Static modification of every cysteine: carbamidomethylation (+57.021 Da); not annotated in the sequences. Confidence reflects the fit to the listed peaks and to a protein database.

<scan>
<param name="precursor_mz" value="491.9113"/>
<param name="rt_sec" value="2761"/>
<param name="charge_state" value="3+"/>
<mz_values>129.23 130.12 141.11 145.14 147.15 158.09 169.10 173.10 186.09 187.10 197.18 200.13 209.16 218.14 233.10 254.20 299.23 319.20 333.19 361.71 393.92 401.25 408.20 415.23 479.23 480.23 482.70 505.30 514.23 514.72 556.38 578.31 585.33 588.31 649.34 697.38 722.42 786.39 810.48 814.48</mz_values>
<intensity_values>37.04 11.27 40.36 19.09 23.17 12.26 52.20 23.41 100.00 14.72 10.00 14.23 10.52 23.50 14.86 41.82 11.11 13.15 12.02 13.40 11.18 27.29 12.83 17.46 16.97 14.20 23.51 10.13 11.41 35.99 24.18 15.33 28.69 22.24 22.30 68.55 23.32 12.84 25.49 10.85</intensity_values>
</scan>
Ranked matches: {"ANLFGNAHAVAGGM(+15.99)K": "confident"}
Mods: oxidation on M14
Elemental formula: C63H100N20O19S
Explained intensity: 39%
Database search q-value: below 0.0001
Species: Prymnesium parvum
Residues whose order the peaks leave open: A1-N2, G5-A7, G12-M14
Labelled peaks:
147.15 y1
158.09 a2
169.10 b2-NH3
186.09 b2
299.23 b3
333.19 y3-H2O
393.92 y8++
408.20 y4
479.23 y5
514.72 y11++
578.31 y6
588.31 y12++
649.34 y7
786.39 y8

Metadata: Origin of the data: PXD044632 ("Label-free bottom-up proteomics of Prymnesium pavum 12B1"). The sample analysed here came from Prymnesium parvum. Conditions of this sample: strain: 12B1; material: lyophilized cell pellet; extract: tryptic peptides (urea/SDS lysate). Digest: trypsin. Which instrument and fragmentation? Orbitrap Fusion and HCD. Low-resolution MS/MS; allow 0.5 m/z on fragment masses.